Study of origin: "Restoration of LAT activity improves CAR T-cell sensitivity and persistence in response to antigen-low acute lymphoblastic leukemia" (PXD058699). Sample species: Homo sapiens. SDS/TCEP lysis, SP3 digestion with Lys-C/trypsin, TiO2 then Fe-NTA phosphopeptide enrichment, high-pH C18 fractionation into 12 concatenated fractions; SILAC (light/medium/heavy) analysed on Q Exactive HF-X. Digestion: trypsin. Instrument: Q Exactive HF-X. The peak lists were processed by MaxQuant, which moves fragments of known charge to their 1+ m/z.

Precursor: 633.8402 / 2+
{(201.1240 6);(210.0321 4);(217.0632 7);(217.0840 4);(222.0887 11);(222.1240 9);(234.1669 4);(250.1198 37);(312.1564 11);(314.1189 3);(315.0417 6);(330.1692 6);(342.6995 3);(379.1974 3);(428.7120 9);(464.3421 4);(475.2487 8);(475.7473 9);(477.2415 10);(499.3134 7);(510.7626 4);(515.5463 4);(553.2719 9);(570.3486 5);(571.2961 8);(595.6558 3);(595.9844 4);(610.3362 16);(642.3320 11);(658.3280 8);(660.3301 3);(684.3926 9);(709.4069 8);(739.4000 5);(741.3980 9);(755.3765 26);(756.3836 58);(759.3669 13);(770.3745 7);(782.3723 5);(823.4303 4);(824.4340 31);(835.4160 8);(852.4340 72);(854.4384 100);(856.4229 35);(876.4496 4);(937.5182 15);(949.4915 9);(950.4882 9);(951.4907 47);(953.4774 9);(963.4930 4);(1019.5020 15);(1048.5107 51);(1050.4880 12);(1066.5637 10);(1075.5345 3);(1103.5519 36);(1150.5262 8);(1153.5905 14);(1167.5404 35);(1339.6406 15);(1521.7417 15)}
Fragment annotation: y(6) 610.3362, y(7) 709.4069, y(8) 824.4340, y(9) 937.5182, y(10) 1066.5637, y(11) 1153.5905, b(2) 201.1240, b(3) 330.1692, b(3)-H2O 312.1564
Assignment: LSEIDVSSEGVK(+4) [fairly high, 90%]
PTMs: a SILAC label on K12
Chemical formula: C53H87[2H]4N13O22
Precursor mass error: +0.5 ppm
Intensity explained: 12%
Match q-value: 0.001
Protein's organism: Homo sapiens
Neutral mass: 1265.666 Da